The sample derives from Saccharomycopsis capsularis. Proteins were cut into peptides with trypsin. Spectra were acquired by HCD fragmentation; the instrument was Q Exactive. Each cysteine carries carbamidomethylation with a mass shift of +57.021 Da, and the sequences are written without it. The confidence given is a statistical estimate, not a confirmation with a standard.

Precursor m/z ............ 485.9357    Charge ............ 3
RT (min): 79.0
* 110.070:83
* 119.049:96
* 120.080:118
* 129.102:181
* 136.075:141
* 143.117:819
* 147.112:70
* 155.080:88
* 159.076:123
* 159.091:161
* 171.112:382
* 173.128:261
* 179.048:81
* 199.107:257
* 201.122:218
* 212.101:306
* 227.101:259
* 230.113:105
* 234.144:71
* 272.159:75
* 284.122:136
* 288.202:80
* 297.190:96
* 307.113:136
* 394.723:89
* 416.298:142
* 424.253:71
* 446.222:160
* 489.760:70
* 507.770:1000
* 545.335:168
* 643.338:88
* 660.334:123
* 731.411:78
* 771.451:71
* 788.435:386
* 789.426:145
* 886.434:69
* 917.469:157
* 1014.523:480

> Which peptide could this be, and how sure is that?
{"VATGLPEGWEIRK": "firm, 99%"}

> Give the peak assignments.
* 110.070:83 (n/a)
* 119.049:96 (n/a)
* 120.080:118 (n/a)
* 129.102:181 (y1-18)
* 136.075:141 (n/a)
* 143.117:819 (a2)
* 147.112:70 (y1)
* 155.080:88 (n/a)
* 159.076:123 (int. TG)
* 159.091:161 (imm(W))
* 171.112:382 (b2)
* 173.128:261 (n/a)
* 179.048:81 (n/a)
* 199.107:257 (int. PE-28)
* 201.122:218 (n/a)
* 212.101:306 (int. ATG-18)
* 227.101:259 (int. PE)
* 230.113:105 (int. ATG)
* 234.144:71 (n/a)
* 272.159:75 (b3)
* 284.122:136 (int. PEG)
* 288.202:80 (n/a)
* 297.190:96 (n/a)
* 307.113:136 (n/a)
* 394.723:89 (y6^2+)
* 416.298:142 (y3)
* 424.253:71 (b5-18)
* 446.222:160 (n/a)
* 489.760:70 (n/a)
* 507.770:1000 (y8^2+)
* 545.335:168 (y4)
* 643.338:88 (y11^2+)
* 660.334:123 (n/a)
* 731.411:78 (y5)
* 771.451:71 (n/a)
* 788.435:386 (y6)
* 789.426:145 (n/a)
* 886.434:69 (n/a)
* 917.469:157 (y7)
* 1014.523:480 (y8)

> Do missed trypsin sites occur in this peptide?
missed=1; after R12.

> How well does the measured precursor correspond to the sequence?
Against the calculated m/z of 485.9367, the error is -2.0 ppm.